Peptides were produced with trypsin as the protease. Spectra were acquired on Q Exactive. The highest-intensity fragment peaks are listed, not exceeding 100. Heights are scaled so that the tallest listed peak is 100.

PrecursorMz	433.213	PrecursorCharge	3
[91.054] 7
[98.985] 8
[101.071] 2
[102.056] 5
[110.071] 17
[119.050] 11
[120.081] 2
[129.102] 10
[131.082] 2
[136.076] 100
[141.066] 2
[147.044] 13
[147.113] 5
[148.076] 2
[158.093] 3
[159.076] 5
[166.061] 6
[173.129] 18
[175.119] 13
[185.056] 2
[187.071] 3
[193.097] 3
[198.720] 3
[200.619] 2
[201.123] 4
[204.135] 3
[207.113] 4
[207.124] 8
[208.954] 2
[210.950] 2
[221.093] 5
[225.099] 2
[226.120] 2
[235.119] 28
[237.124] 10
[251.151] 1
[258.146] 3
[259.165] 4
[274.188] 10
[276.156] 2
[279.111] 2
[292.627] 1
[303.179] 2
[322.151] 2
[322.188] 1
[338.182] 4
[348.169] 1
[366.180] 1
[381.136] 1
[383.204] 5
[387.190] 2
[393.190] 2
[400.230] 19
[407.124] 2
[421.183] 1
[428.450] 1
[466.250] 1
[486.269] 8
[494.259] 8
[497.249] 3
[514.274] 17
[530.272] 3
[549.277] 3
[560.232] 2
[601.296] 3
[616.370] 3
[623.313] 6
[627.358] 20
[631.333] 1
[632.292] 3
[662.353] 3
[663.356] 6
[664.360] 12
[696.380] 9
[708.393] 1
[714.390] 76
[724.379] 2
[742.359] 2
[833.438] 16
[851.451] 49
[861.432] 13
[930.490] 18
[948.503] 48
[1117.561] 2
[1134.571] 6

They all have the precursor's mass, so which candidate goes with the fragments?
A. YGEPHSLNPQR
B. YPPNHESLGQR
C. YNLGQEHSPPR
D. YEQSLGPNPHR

A fits best. Tally of matched b and y ions: 12 for A, 3 for B, 2 for C and 2 for D.

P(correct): 99%
What each peak is: y1 at 175.119 | y2 at 303.179 | y3 at 400.230 | y3^2 at 200.619 | y4 at 514.274 | y5 at 627.358 | y6 at 714.390 | y7 at 851.451 | y8 at 948.503 | y10 at 1134.571 | b2 at 221.093 | b5^2 at 292.627 | y1-17 at 158.093 | y3-17 at 383.204 | y4-17 at 497.249 | y6-18 at 696.380 | y7-18 at 833.438 | y8-18 at 930.490 | y9-18^2 at 530.272 | a2 at 193.097 | int GE-28 at 159.076 | int SL-28 at 173.129 | int GE at 187.071 | int SL at 201.123 | int PH-28 at 207.124 | int HS at 225.099 | int PQ at 226.120 | int PH at 235.119 | int PHS at 322.151 | int HSL at 338.182 | int GEPH at 421.183 | int PHSLN at 549.277 | imm Q at 101.071 | imm E at 102.056 | imm H at 110.071 | imm Y at 136.076